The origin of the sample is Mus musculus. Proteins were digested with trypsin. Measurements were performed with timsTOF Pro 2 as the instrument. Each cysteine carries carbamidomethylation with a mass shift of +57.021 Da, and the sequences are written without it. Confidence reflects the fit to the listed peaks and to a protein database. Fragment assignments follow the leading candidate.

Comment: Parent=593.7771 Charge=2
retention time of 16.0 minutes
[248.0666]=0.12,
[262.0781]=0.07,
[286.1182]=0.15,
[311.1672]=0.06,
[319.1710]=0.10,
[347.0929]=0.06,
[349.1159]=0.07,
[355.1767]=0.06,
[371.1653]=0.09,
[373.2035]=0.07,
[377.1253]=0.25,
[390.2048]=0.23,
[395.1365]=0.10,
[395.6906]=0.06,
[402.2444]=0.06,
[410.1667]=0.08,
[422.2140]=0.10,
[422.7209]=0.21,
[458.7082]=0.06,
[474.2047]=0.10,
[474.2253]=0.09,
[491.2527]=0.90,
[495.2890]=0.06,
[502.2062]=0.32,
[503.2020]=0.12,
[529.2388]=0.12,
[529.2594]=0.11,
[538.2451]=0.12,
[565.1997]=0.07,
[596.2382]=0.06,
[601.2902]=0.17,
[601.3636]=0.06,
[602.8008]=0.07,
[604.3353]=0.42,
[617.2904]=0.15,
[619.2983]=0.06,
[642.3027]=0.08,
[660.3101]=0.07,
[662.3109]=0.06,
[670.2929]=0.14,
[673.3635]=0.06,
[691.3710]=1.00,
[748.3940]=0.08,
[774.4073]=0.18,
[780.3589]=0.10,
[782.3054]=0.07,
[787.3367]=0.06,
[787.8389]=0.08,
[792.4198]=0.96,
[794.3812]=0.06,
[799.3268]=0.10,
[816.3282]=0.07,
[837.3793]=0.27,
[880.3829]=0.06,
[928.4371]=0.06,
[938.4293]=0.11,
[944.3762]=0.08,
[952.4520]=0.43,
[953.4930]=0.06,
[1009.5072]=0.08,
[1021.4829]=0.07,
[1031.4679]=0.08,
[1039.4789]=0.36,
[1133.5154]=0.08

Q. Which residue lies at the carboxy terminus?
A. The residue is arginine (R).

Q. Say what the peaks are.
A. 319.1710 y3+; 390.2048 y4+; 491.2527 y5+; 604.3353 y6+; 691.3710 y7+; 792.4198 y8+; 952.4520 y9+; 1039.4789 y10+; 395.1365 b3+; 474.2253 y5-NH3+; 673.3635 y7-H2O+; 774.4073 y8-H2O+; 1021.4829 y10-H2O+; 377.1253 b3-H2O+; 565.1997 b5-H2O+; 248.0666 int SC; 349.1159 int SCT; 373.2035 int SITA

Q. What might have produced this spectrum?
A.
1. FSCTSITASGR [99%]

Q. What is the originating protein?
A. Resistin-like gamma (Retnlg, Q8K426), residues 59 to 69.

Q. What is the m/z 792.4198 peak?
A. m/z 792.4198 is assigned as y8+, that is, the last 8 residues (TSITASGR), charge 1+.

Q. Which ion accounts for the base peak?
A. For m/z 691.3710, the assignment is y7+: the last 7 residues (SITASGR), charge 1+.